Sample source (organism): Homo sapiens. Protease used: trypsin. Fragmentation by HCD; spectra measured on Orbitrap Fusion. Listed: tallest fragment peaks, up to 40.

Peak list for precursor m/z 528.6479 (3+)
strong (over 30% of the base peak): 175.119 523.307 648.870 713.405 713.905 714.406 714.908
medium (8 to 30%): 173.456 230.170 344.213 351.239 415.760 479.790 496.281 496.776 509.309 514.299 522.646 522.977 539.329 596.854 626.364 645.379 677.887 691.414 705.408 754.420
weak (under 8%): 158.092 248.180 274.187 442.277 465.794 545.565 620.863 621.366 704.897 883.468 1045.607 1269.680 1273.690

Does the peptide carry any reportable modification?
Yes, list a TMT 6/10/11-plex tag on the N-terminus and a TMT 6/10/11-plex tag on K2.

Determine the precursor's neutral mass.
1582.922 Da, the result of (m/z minus 1.00728) times 3.

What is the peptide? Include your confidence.
(+229.16)-NK(+229.16)EQSPPGLR
Posterior probability: 0.99

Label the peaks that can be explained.
175.119 y1 +R | 442.277 y4 +PGL | 539.329 y5 +P | 626.364 y6 +S | 754.420 y7 +Q | 883.468 y8 +E | 620.863 y9^2 +K(+229.16) | 344.213 b1 +(+229.16)-N | 351.239 b2^2 +K(+229.16) | 415.760 b3^2 +E | 479.790 b4^2 +Q | 1045.607 b5 +S | 523.307 b5^2 | 648.870 b8^2 +PPG | 705.408 b9^2 +L | 158.092 y1-NH3 | 514.299 b5-H2O^2 | 522.646 precursor-H2O^3 | 522.977 precursor-NH3^3 | 230.170 whole tag | 621.366 y9^2+i

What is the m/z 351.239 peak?
m/z 351.239: b2^2, the first 2 residues (NK), charge 2+.

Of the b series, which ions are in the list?
b1, b2, b3, b4, b5, b8 and b9.

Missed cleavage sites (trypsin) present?
The enzyme failed to cut after K2, giving a count of 1.

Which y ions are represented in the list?
y1, y4, y5, y6, y7, y8 and y9.